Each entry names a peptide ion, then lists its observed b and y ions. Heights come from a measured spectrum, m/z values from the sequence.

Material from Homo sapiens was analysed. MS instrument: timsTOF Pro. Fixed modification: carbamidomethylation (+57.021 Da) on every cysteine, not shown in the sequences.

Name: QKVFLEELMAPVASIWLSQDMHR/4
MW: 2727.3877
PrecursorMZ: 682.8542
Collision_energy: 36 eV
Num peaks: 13
443.22 55 y3
558.25 35 y4
636.81 45 y10++
686.30 38 y5
745.42 28 b6
770.39 44 y13++
773.34 82 y6
805.91 100 y14++
874.47 19 b7
886.42 18 y7
987.55 15 b8
1072.50 35 y8
1272.62 37 y10

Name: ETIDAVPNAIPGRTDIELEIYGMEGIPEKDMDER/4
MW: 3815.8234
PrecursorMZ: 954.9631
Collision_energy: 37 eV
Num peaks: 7
231.10 99 b2
419.19 97 y3
459.21 51 b4
530.25 97 b5
629.31 95 b6
956.43 100 y16++
1077.49 94 y18++

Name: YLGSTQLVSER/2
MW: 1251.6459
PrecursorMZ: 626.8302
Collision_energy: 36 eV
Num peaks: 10
304.16 25 y2
334.18 51 b3
391.19 43 y3
490.26 33 y4
603.35 35 y5
731.40 25 y6
832.45 44 y7
919.48 9 y8
976.51 100 y9
1089.59 31 y10

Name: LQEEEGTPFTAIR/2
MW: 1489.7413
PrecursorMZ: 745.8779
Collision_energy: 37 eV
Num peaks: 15
242.15 38 b2
371.19 57 b3
460.29 53 y4
500.24 37 b4
629.28 62 b5
686.30 18 b6
704.41 71 y6
787.35 40 b7
805.46 60 y7
862.48 100 y8
884.40 50 b8
991.52 61 y9
1120.56 95 y10
1249.61 17 y11
1377.66 9 y12

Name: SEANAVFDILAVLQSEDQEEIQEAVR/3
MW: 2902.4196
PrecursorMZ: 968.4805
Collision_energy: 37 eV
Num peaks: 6
473.20 100 b5
474.27 70 y4
602.33 9 y5
837.40 81 y14++
973.49 57 y8
1166.59 60 y20++

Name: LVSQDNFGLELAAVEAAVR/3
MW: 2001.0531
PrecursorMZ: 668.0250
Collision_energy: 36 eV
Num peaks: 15
300.19 36 b3
416.26 100 y4
428.25 39 b4
545.30 56 y5
644.37 52 y6
657.32 66 b6
715.41 63 y7
786.45 76 y8
861.41 38 b8
899.53 59 y9
974.49 43 b9
1028.57 7 y10
1103.54 41 b10
1141.66 22 y11
1345.75 24 y13

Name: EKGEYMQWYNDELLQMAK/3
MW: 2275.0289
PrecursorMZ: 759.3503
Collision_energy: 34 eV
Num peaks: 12
369.66 77 b6++
590.33 85 y5
607.27 17 b5
608.26 46 b9++
703.42 85 y6
738.31 60 b6
787.32 95 b12++
832.46 69 y7
866.37 69 b7
947.49 9 y8
964.43 100 b15++
1061.53 44 y9